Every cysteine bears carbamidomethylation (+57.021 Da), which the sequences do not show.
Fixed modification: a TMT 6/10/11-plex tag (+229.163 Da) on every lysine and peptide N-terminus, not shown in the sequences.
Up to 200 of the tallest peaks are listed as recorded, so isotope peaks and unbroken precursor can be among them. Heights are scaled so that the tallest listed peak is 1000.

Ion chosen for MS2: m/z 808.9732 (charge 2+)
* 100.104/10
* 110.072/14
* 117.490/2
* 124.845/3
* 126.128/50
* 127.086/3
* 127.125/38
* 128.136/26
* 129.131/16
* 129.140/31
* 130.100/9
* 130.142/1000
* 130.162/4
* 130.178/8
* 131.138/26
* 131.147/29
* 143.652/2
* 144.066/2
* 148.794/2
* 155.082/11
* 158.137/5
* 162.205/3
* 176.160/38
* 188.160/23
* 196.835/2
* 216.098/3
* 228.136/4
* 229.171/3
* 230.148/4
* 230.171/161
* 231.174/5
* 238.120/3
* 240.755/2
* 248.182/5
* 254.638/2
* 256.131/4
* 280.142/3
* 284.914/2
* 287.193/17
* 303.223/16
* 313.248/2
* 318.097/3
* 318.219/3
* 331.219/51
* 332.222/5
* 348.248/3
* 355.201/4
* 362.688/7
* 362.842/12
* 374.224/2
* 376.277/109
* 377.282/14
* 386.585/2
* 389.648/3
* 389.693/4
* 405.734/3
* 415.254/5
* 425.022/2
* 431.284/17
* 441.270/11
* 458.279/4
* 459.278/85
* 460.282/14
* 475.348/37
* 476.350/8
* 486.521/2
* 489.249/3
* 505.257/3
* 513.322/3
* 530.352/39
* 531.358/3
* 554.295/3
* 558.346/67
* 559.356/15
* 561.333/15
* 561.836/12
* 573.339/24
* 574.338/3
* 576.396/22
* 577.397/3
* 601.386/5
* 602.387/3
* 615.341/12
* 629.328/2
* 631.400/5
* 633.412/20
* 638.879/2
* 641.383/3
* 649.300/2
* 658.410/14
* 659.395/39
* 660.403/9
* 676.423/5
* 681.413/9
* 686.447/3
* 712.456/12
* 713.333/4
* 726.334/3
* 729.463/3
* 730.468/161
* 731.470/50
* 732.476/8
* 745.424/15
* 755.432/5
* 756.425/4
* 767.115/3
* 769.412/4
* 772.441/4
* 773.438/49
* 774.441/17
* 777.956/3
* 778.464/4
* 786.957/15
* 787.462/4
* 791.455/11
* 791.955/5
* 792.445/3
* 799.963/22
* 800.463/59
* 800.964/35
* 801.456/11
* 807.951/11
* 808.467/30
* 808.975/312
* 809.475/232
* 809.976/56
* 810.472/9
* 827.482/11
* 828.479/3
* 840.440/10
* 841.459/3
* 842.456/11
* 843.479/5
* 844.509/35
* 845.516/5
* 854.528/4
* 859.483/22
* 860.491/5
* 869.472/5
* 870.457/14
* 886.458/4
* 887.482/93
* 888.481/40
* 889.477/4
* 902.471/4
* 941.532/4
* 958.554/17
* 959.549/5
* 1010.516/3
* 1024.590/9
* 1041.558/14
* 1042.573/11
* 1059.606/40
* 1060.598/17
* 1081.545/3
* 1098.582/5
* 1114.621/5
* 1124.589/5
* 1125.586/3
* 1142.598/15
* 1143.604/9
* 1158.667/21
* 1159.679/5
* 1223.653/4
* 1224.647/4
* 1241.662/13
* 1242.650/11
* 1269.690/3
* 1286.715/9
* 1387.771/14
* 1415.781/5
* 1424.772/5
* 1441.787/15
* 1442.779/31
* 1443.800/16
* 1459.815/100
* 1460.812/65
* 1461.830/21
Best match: TQVTNNPGTVK, probability 99%
Modifications: only the fixed ones | Elemental formula: C64[13C]8H123N17[15N]2O22 | Calculated mass: 1615.9299 Da | Mass error: +1.2 ppm | Source protein: Isoform 3 of PDZ and LIM domain protein 5 (PDLIM5, Q96HC4-3) | Order not shown by the fragments: none
Labelled peaks: reporter ion 126.128, internal PG-CO 127.086, reporter ion 127.125, reporter ion 128.136, reporter ion 129.131, reporter ion 129.140, reporter ion 130.142, reporter ion 131.138, reporter ion 131.147, internal PG 155.082, internal TN 216.098, internal QV 228.136, intact tag 230.171, intact tag iso1 231.174, internal PGT-H2O 238.120, internal PGT 256.131, a1+ 303.223, b1+ 331.219, b1+ iso1 332.222, internal PGTV 355.201, y1+ 376.277, y1+ iso1 377.282, a2+ 431.284, b2-H2O+ 441.270, b2+ 459.278, b2+ iso1 460.282, y2+ 475.348, y2+ iso1 476.350, a3+ 530.352, a3+ iso1 531.358, b3+ 558.346, y3+ 576.396, y3+ iso1 577.397, a4+ 631.400, y4+ 633.412, b4-H2O+ 641.383, b4+ 659.395, b4+ iso1 660.403, y5-H2O+ 712.456, y5+ 730.468, y5+ iso1 731.470, y5+ iso2 732.476, b5-H2O+ 755.432, b5+ 773.438, b5+ iso1 774.441, prec-H2O++ 799.963, prec-NH3++ 800.463, prec-NH3++ iso1 800.964, prec++ 808.975, prec++ iso1 809.475, prec++ iso2 809.976, prec++ iso3 810.472, y6-NH3+ 827.482, y6-NH3+ iso1 828.479, y6+ 844.509, y6+ iso1 845.516, a6+ 859.483, a6+ iso1 860.491, b6-H2O+ 869.472, b6-NH3+ 870.457, b6+ 887.482, b6+ iso1 888.481, y7-NH3+ 941.532, y7+ 958.554, b8+ 1041.558, y8+ 1059.606, b9-H2O+ 1124.589, b9-H2O+ iso1 1125.586, b9+ 1142.598, b9+ iso1 1143.604, y9+ 1158.667, y9+ iso1 1159.679, b10-H2O+ 1223.653, b10-NH3+ 1224.647, b10+ 1241.662, y10-NH3+ 1269.690, y10+ 1286.715

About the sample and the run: Organism(s): Homo sapiens. Conditions of this sample: run type: fraction series; material: synovial tissue; mixed groups: rheumatoid arthritis pools and osteoarthritis pools; extract: high pH reversed-phase peptide fraction. Digestion of the proteins employed trypsin. Acquired on Q Exactive with HCD.